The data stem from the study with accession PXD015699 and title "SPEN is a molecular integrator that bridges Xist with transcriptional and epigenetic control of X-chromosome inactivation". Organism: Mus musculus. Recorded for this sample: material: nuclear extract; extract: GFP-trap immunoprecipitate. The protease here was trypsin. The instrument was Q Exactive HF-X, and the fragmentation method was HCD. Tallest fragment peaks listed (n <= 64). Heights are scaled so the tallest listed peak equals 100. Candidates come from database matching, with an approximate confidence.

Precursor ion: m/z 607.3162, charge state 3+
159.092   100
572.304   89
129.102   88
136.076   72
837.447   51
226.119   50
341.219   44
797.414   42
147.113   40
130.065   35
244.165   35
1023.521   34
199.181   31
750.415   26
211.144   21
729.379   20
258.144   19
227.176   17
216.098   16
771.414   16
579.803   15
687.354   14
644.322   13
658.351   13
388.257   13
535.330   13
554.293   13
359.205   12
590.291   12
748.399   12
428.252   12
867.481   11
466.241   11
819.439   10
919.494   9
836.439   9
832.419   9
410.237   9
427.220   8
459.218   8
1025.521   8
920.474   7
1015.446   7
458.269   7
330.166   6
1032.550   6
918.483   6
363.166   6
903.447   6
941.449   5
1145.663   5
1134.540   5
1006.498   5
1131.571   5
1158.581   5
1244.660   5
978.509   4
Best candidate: KDASGLPQWSSQFLQK
Confidence in the match: high, 99%
Modified residues: none
Mass error: +0.2 ppm
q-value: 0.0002
Protein: Abasic site processing protein HMCES (Hmces, Q8R1M0)
Position in protein: 305-320
Observed mass: 1818.927 Da
Order not fixed by the main ion series: K1-G5, P7-Q8, S11-F13, L14-Q15
Fragment ions: 147.113 = y1+ | 388.257 = y3+ | 750.415 = y6+ | 837.447 = y7+ | 1023.521 = y8+ | 459.218 = b5+ | 572.304 = b6+ | 797.414 = b8+ | 129.102 = y1-H2O+ | 258.144 = y2-NH3+ | 819.439 = y7-H2O+ | 1006.498 = y8-NH3+ | 226.119 = b2-H2O+ | 554.293 = b6-H2O+ | 211.144 = internal LP | 216.098 = internal SQ | 363.166 = internal SQF | 159.092 = W immonium